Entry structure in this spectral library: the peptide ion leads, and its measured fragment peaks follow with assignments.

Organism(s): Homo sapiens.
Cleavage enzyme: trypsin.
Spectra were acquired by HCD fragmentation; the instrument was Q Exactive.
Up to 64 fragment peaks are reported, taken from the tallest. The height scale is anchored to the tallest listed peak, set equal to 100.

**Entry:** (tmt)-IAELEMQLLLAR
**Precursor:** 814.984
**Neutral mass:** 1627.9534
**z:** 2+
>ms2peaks
120.081 : 12
136.076 : 10
158.092 : 6 y1-17
173.150 : 5
175.119 : 28 y1
186.153 : 4
188.160 : 6
199.181 : 4 internal LL-28
227.175 : 4 internal LL
229.129 : 6 y2-17
230.170 : 100 tag ion
243.134 : 4 internal EL
246.156 : 5 y2
248.180 : 15
258.108 : 5
260.106 : 11 internal MQ
315.259 : 33 a1
343.254 : 35 b1
359.239 : 5 y3
376.276 : 10
414.291 : 15 b2
443.216 : 5 internal AELE
457.221 : 5
458.754 : 4
472.324 : 5 y4
502.232 : 3 internal LEMQ
503.285 : 6
515.339 : 6 a3
543.334 : 24 b3
559.267 : 7
559.768 : 7
585.409 : 4 y5
624.786 : 4
656.418 : 15 b4
666.348 : 9
698.823 : 5
713.467 : 3 y6
765.416 : 8
785.461 : 45 b5
836.453 : 7
844.507 : 13 y7
907.438 : 6
916.502 : 13 b6
933.529 : 5
973.550 : 6 y8
1044.560 : 21 b7
1064.564 : 6
1065.564 : 9
1086.636 : 12 y9
1157.643 : 8 b8
1215.677 : 7 y10
1216.677 : 8 y10 isotope
1270.726 : 5 b9
1286.712 : 28 y11
1287.717 : 30 y11 isotope
1399.798 : 6
1400.804 : 7
1454.818 : 5
1456.819 : 5
1457.829 : 6
1470.836 : 10
1471.836 : 27
1473.842 : 26
1474.844 : 29
ID confidence: 99%

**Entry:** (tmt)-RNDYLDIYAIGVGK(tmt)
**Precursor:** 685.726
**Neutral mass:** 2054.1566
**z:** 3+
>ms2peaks
136.076 : 17 imm(Y)
157.134 : 3
175.119 : 1
207.113 : 2 internal YA-28
230.170 : 13 tag ion
235.108 : 2 internal YA
236.663 : 1
242.150 : 1 b2-17(2+)
248.181 : 2
250.660 : 1 b2(2+)
259.666 : 1
272.182 : 5
277.155 : 1 internal YL
307.672 : 1
308.174 : 24 b3(2+)
344.250 : 1
376.276 : 8 y1
386.272 : 1 b1
389.706 : 5 b4(2+)
432.250 : 3
432.293 : 1
433.297 : 32 y2
446.248 : 4 b5(2+)
454.761 : 3
467.769 : 4
494.757 : 3 b6-18(2+)
503.261 : 4
503.761 : 100 b6(2+)
532.366 : 10 y3
546.306 : 2
554.351 : 1
559.810 : 2
560.304 : 19 b7(2+)
588.384 : 2
589.388 : 44 y4
598.315 : 5 b3-17
615.341 : 7 b3
627.838 : 5
641.343 : 1
641.836 : 16 b8(2+)
663.357 : 1
677.354 : 9 b9(2+)
702.472 : 14 y5
761.378 : 3 b4-17
773.509 : 8 y6
778.406 : 2 b4
849.390 : 1
863.493 : 1 a5
874.461 : 1 b5-17
891.489 : 1 b5
908.516 : 1
934.533 : 1
936.576 : 3 y7
989.491 : 6 b6-17
1005.512 : 1
1006.517 : 26 b6
1102.578 : 1 b7-17
1119.600 : 7 b7
1254.670 : 3 a8
1282.663 : 3 b8
1325.707 : 4 a9
1353.699 : 4 b9
ID confidence: 99%

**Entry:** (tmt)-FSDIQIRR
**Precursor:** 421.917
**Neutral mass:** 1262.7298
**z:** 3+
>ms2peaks
120.081 : 26 imm(F)
149.023 : 4
158.092 : 6 y1-17
162.091 : 5
175.119 : 54 y1
190.086 : 2
191.118 : 6
194.128 : 2
197.128 : 6
201.123 : 2
216.644 : 8
219.112 : 2
222.656 : 2 y3(2+)
225.123 : 2
230.170 : 35 tag ion
236.150 : 2
242.150 : 5 internal IQ
248.180 : 21
253.166 : 2
254.161 : 2
265.170 : 20
269.166 : 2
274.187 : 6
286.685 : 5 y4(2+)
288.203 : 2
297.166 : 5
314.193 : 6 y2-17
331.220 : 2 y2
333.700 : 2
340.718 : 4
343.227 : 45 y5(2+)
347.698 : 8
349.243 : 5 a1
376.276 : 6
377.239 : 13 b1
379.775 : 6
387.271 : 7
402.281 : 2
427.278 : 15 y3-17
433.297 : 5
444.256 : 5 y7(2+)
444.304 : 4 y3
446.260 : 6 b2-18
464.270 : 14 b2
465.295 : 6
495.303 : 2
507.311 : 9
511.337 : 2 internal IQIR
517.791 : 5
529.344 : 9
538.309 : 15
553.806 : 2
554.319 : 9
555.338 : 23 y4-17
561.287 : 4 b3-18
569.298 : 2
578.294 : 2
579.297 : 100 b3
668.420 : 6 y5-17
692.383 : 8 b4
694.388 : 2
731.405 : 2
827.471 : 2
870.479 : 9 y7-17
ID confidence: 99%

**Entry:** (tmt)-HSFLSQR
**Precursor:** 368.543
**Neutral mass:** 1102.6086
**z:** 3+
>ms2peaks
120.081 : 67 imm(F)
136.076 : 11
149.045 : 12
158.092 : 14 y1-17
167.055 : 36
170.120 : 32
173.150 : 4
175.119 : 56 y1
176.160 : 11
184.118 : 25 b1(2+)
186.152 : 4
188.159 : 5
207.113 : 11
213.637 : 4
216.098 : 6
218.629 : 5 b2-18(2+)
224.726 : 3
226.118 : 3
227.634 : 7 b2(2+)
230.170 : 100 tag ion
247.196 : 3
248.181 : 64
263.192 : 4
268.141 : 4
273.213 : 4
278.166 : 28
286.151 : 4 y2-17
287.170 : 11
288.202 : 4
289.207 : 5
299.062 : 38
301.185 : 3
303.178 : 4 y2
311.536 : 3
327.079 : 21
336.224 : 41
339.234 : 20 a1
343.254 : 12
347.224 : 20
349.211 : 4
365.239 : 6
366.142 : 3
373.183 : 6 y3-17
376.276 : 29
384.245 : 4
390.209 : 49 y3
398.480 : 4
398.584 : 3
411.244 : 14
426.266 : 11 a2
436.250 : 16 b2-18
440.218 : 3
454.261 : 36 b2
460.262 : 5
485.287 : 4 y4-18
503.294 : 35 y4
514.313 : 3
573.334 : 5 a3
601.332 : 4 b3
650.363 : 11 y5
849.839 : 3
921.795 : 3
985.911 : 4
1106.247 : 5
ID confidence: 99%

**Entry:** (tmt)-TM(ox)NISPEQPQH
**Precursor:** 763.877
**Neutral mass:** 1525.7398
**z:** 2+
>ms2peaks
138.055 : 3
156.071 : 5
156.077 : 100 y1
175.119 : 6
199.108 : 5
208.109 : 3
226.119 : 27
227.103 : 15
230.170 : 28 tag ion
244.129 : 10
248.115 : 3
249.098 : 14
266.124 : 6 y2-18
267.109 : 29 y2-17
284.135 : 4 y2
303.224 : 3 a1
330.682 : 3
331.217 : 11 b1
339.196 : 4
346.151 : 5
355.162 : 14 internal PEQ
364.161 : 3 y3-17
380.243 : 4
381.188 : 37 y3
387.705 : 3
396.709 : 4
414.256 : 4 b2-64
492.221 : 5 y4-17
528.300 : 26 b3-64
592.295 : 17 b3
613.387 : 15
641.383 : 22 b4-64
677.385 : 12 a4
700.418 : 4
705.381 : 17 b4
728.415 : 58 b5-64
731.933 : 5
735.341 : 4 y6
741.426 : 3
741.765 : 3
754.930 : 6
759.478 : 12
767.407 : 8
792.412 : 35 b5
926.516 : 5
954.510 : 24 b7-64
971.536 : 17
972.648 : 3
1018.506 : 17 b7
1054.575 : 15
1082.569 : 29 b8-64
1146.569 : 9 b8
1161.061 : 3
1240.030 : 4
1263.602 : 4
1276.451 : 3
1350.725 : 3
1354.737 : 3
1360.595 : 3
1368.759 : 17
1369.743 : 12
1370.753 : 12
1472.145 : 4
1508.938 : 4
ID confidence: 99%